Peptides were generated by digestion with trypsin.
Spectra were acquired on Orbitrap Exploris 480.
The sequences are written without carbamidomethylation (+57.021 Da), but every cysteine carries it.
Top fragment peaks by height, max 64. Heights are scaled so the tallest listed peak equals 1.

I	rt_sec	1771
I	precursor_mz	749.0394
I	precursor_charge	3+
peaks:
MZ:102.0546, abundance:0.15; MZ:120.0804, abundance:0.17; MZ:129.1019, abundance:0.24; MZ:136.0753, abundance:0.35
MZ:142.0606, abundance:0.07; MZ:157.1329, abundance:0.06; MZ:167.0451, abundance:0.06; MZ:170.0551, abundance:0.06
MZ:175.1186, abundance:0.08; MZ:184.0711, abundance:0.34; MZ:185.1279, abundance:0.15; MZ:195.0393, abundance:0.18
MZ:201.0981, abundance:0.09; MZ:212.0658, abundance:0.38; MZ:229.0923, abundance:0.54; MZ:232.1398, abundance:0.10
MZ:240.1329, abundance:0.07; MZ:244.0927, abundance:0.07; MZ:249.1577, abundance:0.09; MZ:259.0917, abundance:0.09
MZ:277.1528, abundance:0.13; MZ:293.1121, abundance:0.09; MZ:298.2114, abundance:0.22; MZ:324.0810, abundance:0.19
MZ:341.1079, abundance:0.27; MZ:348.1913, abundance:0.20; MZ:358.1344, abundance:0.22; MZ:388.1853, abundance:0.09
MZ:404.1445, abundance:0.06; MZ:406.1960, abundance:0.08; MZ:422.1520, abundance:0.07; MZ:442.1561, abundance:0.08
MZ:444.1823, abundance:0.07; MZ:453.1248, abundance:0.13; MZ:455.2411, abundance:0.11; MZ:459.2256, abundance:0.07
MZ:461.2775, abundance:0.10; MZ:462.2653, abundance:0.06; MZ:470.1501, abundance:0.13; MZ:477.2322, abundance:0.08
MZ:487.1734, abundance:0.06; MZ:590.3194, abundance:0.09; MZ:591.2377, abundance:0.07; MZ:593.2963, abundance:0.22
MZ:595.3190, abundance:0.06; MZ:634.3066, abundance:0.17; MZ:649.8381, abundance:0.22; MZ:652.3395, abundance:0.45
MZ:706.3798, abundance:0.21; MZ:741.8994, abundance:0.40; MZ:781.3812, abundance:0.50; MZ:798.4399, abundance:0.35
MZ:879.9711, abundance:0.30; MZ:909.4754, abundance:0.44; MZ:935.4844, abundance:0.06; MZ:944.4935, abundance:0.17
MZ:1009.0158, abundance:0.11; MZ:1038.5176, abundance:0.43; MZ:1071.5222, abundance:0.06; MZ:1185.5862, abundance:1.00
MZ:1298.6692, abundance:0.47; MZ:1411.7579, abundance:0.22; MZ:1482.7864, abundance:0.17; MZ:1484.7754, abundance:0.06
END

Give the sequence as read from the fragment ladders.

The neutral mass of the precursor (m/z 749.0394, 3+) is 2244.096 Da.

y series, read from the C-terminus, starting from water plus a proton (19.018):
y1 175.1186: +156.1008 = R
y2 232.1398: +57.0212 = G
y? 595.3190: +363.1792 = an unread stretch
y? 652.3395: +57.0205 = G
y? 781.3812: +129.0417 = E
y? 909.4754: +128.0942 = K
y? 1038.5176: +129.0422 = E
y? 1185.5862: +147.0686 = F
y? 1298.6692: +113.0830 = L/I
y? 1411.7579: +113.0887 = L/I
y? 1482.7864: +71.0285 = A
Step from the final y ion to the whole peptide (MH+): 762.32 = an unread stretch

b series, read from the N-terminus, starting from a proton (1.007):
b2 229.0923: +228.0850 = a gap (could be M + P, or N + N, in either order)
b3 358.1344: +129.0421 = E
b4 487.1734: +129.0390 = E

Joining the ladders at b 487.1734 and y 1482.7864: 276.15 = a gap (could be L/I + Y, in either order)

Combined: (228.0850 Da)EE(276.15 Da)ALLFEKEG(363.1792 Da)GR. These steps give only the mass of each gap. L stands for leucine or isoleucine, which have the same mass.

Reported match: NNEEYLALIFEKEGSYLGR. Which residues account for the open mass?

- NN: calculated 228.086, observed 228.0850
- YL: calculated 276.147, observed 276.15
- SYL: calculated 363.179, observed 363.1792
Whole peptide: calculated 2244.106 Da, measured 2244.096.

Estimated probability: 99%
Explained peaks: 1185.5862 [y10], 229.0923 [b2], 781.3812 [y7], 1298.6692 [y11], 652.3395 [y6], 909.4754 [y8], 1038.5176 [y9], 741.8994 [y13(2+)], 212.0658 [b2-NH3], 798.4399 [y14(2+)], 136.0753 [imm Y], 879.9711 [y15(2+)], 341.1079 [b3-NH3], 1411.7579 [y12], 358.1344 [b3], 298.2114 [internal LAL], 649.8381 [y11(2+)], 593.2963 [y10(2+)], 706.3798 [y12(2+)], 348.1913 [internal YLA], 944.4935 [y16(2+)], 120.0804 [imm F], 1482.7864 [y13], 102.0546 [imm E], 185.1279 [internal LA], 277.1528 [internal YL], 470.1501 [b4-NH3], 455.2411 [y8(2+)], 1009.0158 [y17(2+)], 232.1398 [y2], 461.2775 [internal YLAL], 201.0981 [a2], 249.1577 [internal YL-CO], 259.0917 [internal EE], 388.1853 [internal EYL-H2O], 293.1121 [internal EY], 477.2322 [internal EYLA], 406.1960 [internal EYL], 175.1186 [y1], 422.1520 [internal EEY], 244.0927 [internal NE], 595.3190 [y5], 157.1329 [internal LA-CO], 935.4844 [y16-H2O(2+)], 487.1734 [b4], 404.1445 [internal EEY-H2O]